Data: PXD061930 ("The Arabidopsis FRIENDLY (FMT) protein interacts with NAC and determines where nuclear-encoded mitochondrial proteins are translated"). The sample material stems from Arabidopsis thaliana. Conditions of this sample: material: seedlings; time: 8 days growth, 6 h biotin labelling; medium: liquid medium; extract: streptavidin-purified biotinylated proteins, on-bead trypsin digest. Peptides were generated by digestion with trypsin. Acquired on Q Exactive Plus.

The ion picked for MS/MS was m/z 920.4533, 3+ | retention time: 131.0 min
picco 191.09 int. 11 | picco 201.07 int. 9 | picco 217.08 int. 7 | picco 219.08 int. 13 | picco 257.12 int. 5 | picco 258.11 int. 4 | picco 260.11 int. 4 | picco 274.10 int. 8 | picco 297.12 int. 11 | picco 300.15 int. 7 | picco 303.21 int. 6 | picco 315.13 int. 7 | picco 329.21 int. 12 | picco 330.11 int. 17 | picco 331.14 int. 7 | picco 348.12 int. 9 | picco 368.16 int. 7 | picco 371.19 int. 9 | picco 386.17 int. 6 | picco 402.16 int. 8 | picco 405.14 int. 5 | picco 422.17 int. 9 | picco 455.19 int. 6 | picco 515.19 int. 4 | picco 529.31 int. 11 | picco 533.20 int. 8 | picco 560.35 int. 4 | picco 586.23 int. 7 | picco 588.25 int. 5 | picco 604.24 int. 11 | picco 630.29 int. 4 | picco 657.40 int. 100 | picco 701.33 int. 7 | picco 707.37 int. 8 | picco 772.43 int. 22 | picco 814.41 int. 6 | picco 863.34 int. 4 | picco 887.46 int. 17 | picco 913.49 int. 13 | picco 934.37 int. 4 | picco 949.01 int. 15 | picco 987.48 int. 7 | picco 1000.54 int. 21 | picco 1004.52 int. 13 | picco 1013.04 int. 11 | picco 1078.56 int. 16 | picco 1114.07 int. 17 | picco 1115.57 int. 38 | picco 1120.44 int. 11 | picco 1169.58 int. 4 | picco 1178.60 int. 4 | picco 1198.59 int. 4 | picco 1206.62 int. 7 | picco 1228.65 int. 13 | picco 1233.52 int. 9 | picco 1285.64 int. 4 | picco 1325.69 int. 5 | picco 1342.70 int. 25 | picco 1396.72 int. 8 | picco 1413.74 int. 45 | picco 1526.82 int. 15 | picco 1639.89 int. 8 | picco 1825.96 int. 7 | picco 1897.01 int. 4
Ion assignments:
191.09 → a2
201.07 → b2-H2O
217.08 → int SE
219.08 → b2
257.12 → int GQA
258.11 → int AGE
260.11 → int MQ
274.10 → int SEG
297.12 → int EGQ-H2O
300.15 → int GEL
303.21 → y2
315.13 → int EGQ
329.21 → y6++
330.11 → b3-H2O
331.14 → int QAM
348.12 → b3
371.19 → int AGEL
386.17 → int EGQA
402.16 → int SEGQ
405.14 → b4
515.19 → b5-H2O
533.20 → b5
560.35 → y5
586.23 → b6-H2O
604.24 → b6
657.40 → y6
707.37 → y13++
772.43 → y7
863.34 → b8
887.46 → y8
913.49 → y17++
934.37 → b9
949.01 → y18++
1000.54 → y9
1004.52 → y19-NH3++
1013.04 → y19++
1078.56 → y20++
1114.07 → y21++
1115.57 → y10
1120.44 → b11
1206.62 → y23++
1228.65 → y11
1233.52 → b12
1342.70 → y12
1396.72 → y13-NH3
1413.74 → y13
1526.82 → y14
1639.89 → y15
1825.96 → y17
1897.01 → y18
Peptide candidates:
- MSEGQAMQAGELIANLDLDDPSAVRK (high)
Modified residues: none
Molecular formula: C114H191N33O42S2
Theoretical neutral mass: 2758.3266 Da
Error: +4.2 ppm
Matched intensity: 89%
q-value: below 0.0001